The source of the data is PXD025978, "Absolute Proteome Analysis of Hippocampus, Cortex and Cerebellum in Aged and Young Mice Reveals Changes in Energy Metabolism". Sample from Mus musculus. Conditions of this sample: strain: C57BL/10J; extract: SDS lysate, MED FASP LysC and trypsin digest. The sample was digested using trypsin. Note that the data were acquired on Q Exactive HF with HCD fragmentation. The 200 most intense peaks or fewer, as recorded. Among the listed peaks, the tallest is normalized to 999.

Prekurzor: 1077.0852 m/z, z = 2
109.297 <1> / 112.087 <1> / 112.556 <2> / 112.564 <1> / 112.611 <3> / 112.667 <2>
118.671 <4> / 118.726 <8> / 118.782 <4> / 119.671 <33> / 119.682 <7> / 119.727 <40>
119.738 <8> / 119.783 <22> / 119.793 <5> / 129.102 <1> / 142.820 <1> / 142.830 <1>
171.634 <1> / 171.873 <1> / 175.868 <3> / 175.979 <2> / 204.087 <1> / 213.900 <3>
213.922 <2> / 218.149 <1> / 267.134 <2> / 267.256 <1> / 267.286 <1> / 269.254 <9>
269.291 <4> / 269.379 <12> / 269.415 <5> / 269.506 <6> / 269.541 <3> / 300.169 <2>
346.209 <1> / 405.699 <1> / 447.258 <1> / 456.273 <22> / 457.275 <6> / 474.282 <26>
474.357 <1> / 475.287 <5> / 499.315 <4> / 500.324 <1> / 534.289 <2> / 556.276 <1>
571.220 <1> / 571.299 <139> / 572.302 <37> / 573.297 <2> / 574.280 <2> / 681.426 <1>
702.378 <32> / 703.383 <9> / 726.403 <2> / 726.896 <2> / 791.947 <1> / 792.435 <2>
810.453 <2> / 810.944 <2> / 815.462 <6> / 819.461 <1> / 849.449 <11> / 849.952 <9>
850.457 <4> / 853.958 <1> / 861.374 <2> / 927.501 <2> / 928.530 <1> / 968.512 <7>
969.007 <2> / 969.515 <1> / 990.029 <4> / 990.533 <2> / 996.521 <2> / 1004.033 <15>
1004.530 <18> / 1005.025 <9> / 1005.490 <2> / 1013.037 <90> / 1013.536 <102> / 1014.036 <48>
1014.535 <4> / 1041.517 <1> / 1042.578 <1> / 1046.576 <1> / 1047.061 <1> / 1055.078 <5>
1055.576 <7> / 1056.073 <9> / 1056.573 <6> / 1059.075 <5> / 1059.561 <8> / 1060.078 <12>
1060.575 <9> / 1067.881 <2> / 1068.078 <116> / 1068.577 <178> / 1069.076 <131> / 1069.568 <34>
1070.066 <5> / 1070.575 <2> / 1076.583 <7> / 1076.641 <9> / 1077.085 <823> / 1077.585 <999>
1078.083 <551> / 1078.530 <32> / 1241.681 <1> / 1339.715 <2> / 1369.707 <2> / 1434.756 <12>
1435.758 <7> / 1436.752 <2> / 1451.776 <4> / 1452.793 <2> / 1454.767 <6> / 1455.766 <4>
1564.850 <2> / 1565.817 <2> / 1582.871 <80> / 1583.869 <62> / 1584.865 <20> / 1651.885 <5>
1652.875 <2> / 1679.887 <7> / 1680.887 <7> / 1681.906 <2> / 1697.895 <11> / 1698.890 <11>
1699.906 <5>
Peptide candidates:
  LWRDGRGAAQNIIPASTGAAK: 0.90
PTMs: none
Calculated monoisotopic mass: 2152.1501 Da
Share of listed intensity explained: 83%
Peak assignments: Imm-R-NH3 112.09, y1-H2O 129.10, y2 218.15, b2 300.17, y4 346.21, y5 447.26, b3 456.27, b3 M+1 457.28, y6 534.29, b4 571.30, b4 M+1 572.30, y8 702.38, y8 M+1 703.38, b13(2+) 726.40, y9 815.46, y18(2+) 849.45, y18(2+) M+1 849.95, y18(2+) M+2 850.46, b16(2+) 853.96, y19(2+) 927.50, b19(2+) 968.51, b19(2+) M+1 969.01, b19(2+) M+2 969.52, b20(2+) 1004.03, b20(2+) M+1 1004.53, b20(2+) M+2 1005.03, p-H2O(2+) 1068.08, p-NH3(2+) 1068.58, p-NH3(2+) M+1 1069.08, p(2+) 1077.09, p(2+) M+1 1077.59, p(2+) M+2 1078.08, y13 1241.68, b13-NH3 1434.76, b13-NH3 M+1 1435.76, b13-NH3 M+2 1436.75, b13 1451.78, y17-H2O 1564.85, y17 1582.87, y17 M+1 1583.87, y17 M+2 1584.87, y18-H2O 1679.89, y18-H2O M+1 1680.89, y18 1697.90, y18 M+1 1698.89, y18 M+2 1699.91